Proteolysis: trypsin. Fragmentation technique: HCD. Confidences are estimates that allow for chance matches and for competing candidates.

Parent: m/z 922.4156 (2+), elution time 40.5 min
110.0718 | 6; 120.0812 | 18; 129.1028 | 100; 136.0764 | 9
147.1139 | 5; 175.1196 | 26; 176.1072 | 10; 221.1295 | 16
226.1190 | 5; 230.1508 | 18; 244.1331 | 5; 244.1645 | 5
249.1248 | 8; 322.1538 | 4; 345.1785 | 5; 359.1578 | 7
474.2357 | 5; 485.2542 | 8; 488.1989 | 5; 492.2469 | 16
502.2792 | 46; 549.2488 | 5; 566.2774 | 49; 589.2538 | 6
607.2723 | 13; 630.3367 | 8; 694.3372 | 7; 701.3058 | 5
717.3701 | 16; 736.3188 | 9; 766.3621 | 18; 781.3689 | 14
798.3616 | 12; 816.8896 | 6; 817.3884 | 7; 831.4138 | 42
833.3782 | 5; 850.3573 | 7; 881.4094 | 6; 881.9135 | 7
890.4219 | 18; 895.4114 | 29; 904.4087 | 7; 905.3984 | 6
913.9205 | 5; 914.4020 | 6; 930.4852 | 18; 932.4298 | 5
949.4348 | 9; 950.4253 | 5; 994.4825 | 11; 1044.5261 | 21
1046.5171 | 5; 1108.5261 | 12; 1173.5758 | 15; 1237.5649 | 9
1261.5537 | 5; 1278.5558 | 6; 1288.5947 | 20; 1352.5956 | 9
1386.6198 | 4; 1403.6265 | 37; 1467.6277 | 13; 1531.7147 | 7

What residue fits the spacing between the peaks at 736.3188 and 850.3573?
Observed 114.0385, residue mass 114.0429, matched to asparagine (N).

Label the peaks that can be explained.
120.08 Imm-F | 175.12 y1 | 221.13 a2 | 249.12 b2 | 322.15 y2 | 345.18 internal-TKD | 359.16 internal-KDD | 474.24 b4-H2O | 488.20 internal-KDDE | 492.25 b4 | 502.28 y4-CH4SO | 549.25 y4-NH3 | 566.28 y4 | 607.27 b5 | 630.34 y5-CH4SO | 694.34 y5 | 717.37 y6-CH4SO | 736.32 b6 | 766.36 y13-CH4SO++ | 781.37 y6 | 798.36 y13++ | 831.41 y7-CH4SO | 850.36 b7 | 890.42 precursor-CH4SO++ | 895.41 y7 | 930.49 y8-CH4SO | 949.43 b8 | 994.48 y8 | 1044.53 y9-CH4SO | 1108.53 y9 | 1173.58 y10-CH4SO | 1237.56 y10 | 1278.56 b11 | 1288.59 y11-CH4SO | 1352.60 y11 | 1403.63 y12-CH4SO | 1467.63 y12 | 1531.71 y13-CH4SO

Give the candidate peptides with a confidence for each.
FTKDDENVNSQPFM(+15.99)R (firm)

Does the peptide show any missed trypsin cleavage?
The peptide has 1, after K3.

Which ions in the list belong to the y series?
y1, y2, y4, y5, y6, y7, y8, y9, y10, y11, y12 and y13.